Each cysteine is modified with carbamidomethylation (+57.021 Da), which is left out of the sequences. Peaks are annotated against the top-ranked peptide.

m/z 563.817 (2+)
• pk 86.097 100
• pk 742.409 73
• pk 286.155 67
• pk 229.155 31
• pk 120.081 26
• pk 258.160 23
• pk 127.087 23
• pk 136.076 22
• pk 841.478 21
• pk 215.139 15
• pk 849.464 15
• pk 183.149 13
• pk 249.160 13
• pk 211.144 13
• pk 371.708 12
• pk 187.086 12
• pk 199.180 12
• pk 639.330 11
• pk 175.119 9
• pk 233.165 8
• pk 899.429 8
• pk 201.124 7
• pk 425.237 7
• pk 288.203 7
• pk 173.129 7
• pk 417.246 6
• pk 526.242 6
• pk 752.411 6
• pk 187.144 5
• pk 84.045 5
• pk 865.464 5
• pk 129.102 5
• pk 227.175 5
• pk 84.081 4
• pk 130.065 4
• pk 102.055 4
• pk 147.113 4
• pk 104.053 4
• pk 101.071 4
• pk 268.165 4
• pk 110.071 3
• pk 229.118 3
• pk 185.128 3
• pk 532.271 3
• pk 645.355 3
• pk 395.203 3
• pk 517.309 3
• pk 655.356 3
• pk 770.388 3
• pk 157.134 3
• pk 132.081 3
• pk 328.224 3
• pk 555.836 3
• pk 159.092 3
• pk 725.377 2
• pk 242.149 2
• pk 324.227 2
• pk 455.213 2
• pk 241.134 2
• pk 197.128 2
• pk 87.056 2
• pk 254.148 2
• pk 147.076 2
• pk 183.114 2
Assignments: imm. L/I (86.10) | y6 (742.41) | b2 (286.16) | a2 (258.16) | y7 (841.48) | internal PL-CO (183.15) | internal PL (211.14) | y6^2 (371.71) | y1 (175.12) | internal LD-CO (201.12) | internal VPLD (425.24) | y2 (288.20) | y3 (417.25) | imm. E-H2O (84.05) | imm. E (102.06) | internal LD (229.12) | y4 (532.27) | y5 (645.36) | imm. W (159.09) | y6-NH3 (725.38) | internal PLDE (455.21) | internal VP (197.13)
Putative peptide: VWVPLDEIR [99%]
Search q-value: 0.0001; From protein: Uncharacterized protein (GL50803_008560, A8B9L4); Residues: 112-120; Observed mass: 1125.619 Da; Stretches of unproven order: V1-W2

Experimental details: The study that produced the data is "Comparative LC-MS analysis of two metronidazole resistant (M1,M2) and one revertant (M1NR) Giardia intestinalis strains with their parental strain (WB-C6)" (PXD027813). The sample under study is from Giardia lamblia ATCC 50803. Sample conditions: material: trophozoite cells; medium: TYI-S-33; strain: WB-C6; genotype: parental, metronidazole sensitive. Digestion of the proteins employed trypsin. Which instrument and fragmentation? Q Exactive Plus and HCD.